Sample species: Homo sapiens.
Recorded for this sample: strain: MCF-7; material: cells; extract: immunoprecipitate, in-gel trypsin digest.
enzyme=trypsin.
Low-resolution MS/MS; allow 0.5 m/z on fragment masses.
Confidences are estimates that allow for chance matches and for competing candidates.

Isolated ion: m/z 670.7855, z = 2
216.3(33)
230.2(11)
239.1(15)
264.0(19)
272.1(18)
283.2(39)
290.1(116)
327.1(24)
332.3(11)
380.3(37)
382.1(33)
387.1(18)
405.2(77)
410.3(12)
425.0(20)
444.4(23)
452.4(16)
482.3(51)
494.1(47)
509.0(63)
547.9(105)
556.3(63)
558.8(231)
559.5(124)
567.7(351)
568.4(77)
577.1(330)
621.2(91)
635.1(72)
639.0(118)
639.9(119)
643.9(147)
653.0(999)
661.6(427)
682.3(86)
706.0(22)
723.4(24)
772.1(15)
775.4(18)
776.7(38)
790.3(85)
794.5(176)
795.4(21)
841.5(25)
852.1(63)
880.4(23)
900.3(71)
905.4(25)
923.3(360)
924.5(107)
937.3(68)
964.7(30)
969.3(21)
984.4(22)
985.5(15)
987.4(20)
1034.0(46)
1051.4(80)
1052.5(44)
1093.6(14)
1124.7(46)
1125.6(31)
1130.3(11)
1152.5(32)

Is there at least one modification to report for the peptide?
Yes, as follows: oxidation on M7.

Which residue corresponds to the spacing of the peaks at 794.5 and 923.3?
The residue matching the gap of 128.8 is glutamate (E), residue mass 129.0.

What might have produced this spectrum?
STTQELM[+15.9949]EDDR (confidence 99%)

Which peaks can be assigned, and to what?
mz,ion
661.6,precursor-H2O++
923.3,y7
567.7,y9-H2O++
577.1,y9++
794.5,y6
290.1,b3 or y2
924.5,y7 M+1
790.3,b7-NH3
1051.4,y8 or b9
405.2,y3
1152.5,y9
905.4,y7-H2O
795.4,y6 M+1